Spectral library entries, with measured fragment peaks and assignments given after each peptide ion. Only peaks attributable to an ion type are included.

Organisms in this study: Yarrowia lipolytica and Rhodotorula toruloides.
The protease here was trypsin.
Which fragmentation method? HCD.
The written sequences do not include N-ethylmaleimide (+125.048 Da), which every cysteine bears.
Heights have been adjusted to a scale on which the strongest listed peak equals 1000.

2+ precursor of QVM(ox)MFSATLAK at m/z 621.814
mass=120.081;height=106 (imm(F))
mass=129.102;height=104 (y1-H2O)
mass=130.086;height=73 (y1-NH3)
mass=147.113;height=162 (y1)
mass=200.139;height=352 (a2)
mass=210.124;height=95 (b2-H2O)
mass=211.109;height=48 (b2-NH3)
mass=218.150;height=207 (y2)
mass=228.134;height=132 (b2)
mass=331.234;height=100 (y3)
mass=357.157;height=52 (b3-H2O)
mass=358.143;height=831 (b3-NH3)
mass=375.171;height=53 (b3)
mass=432.282;height=112 (y4)
mass=476.252;height=86 (y9-CH4SO++)
mass=489.184;height=100 (b4-NH3)
mass=503.321;height=117 (y5)
mass=508.250;height=91 (y9++)
mass=590.351;height=443 (y6)
mass=612.810;height=1000 (p-H2O++)
mass=737.419;height=499 (y7)
mass=868.458;height=478 (y8)
mass=894.387;height=91 (b8-H2O)
mass=951.495;height=223 (y9-CH4SO)
mass=1015.494;height=354 (y9)
mass=1078.505;height=56 (b10-H2O)
Match confidence: 99%